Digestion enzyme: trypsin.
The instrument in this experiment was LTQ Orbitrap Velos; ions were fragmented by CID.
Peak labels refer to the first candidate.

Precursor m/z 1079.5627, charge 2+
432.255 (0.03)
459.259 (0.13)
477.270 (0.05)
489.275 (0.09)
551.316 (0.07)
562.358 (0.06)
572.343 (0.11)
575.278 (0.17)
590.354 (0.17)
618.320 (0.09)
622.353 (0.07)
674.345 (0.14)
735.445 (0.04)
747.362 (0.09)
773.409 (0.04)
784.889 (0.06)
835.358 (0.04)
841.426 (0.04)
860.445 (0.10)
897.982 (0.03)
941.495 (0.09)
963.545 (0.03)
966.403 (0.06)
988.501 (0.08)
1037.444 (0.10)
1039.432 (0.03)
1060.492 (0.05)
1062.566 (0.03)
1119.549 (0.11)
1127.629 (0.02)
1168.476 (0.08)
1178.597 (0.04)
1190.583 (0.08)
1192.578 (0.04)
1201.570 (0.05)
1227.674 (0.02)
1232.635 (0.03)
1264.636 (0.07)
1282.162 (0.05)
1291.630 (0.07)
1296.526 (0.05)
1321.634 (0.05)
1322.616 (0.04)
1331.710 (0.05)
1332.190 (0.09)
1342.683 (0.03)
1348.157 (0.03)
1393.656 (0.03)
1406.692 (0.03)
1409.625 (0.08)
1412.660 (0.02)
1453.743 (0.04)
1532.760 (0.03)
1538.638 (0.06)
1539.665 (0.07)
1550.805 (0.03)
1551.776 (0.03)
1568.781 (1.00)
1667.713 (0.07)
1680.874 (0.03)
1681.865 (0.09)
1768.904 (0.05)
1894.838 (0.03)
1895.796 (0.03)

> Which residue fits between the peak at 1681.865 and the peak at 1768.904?
The peaks are 87.039 apart, matching serine (S) with residue mass 87.032.

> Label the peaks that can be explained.
551.316 → y5
622.353 → y6 +A
735.445 → y7 +L
963.545 → y9 +DL
1227.674 → y11 +TY
1342.683 → y12 +D
1568.781 → y14 +PE
784.889 → y14²⁺
1681.865 → y15 +L
841.426 → y15²⁺
1768.904 → y16 +S
941.495 → y17²⁺ +L
477.270 → b4
590.354 → b5 +L
1453.743 → y13-H2O
1551.776 → y14-NH3
459.259 → b4-H2O
572.343 → b5-H2O
562.358 → a5

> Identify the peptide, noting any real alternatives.
IYLSLPEDTYDLLAFIGSK
Match confidence: high